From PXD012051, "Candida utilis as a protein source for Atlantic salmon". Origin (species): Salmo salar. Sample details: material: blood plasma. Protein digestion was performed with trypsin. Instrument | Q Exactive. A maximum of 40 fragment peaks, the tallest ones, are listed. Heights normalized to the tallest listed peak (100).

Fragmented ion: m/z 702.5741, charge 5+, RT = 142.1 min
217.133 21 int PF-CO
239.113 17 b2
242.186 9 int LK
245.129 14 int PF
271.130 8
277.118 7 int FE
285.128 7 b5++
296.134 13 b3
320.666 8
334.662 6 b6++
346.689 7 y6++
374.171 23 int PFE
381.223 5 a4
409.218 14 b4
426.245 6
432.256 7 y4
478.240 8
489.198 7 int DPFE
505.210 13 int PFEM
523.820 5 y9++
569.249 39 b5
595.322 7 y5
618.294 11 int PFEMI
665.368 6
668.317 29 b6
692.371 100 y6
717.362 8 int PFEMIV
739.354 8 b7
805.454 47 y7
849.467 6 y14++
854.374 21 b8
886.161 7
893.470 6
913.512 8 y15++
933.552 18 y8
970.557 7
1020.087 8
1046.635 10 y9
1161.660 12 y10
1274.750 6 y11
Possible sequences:
* THGIC[Carbamidomethyl]VADPFEMIVLKEFFIDLKLPYSAVR [0.99]
Formula: C164H254N38O43S2 | Error: +1.2 ppm | Share of listed intensity explained: 89% | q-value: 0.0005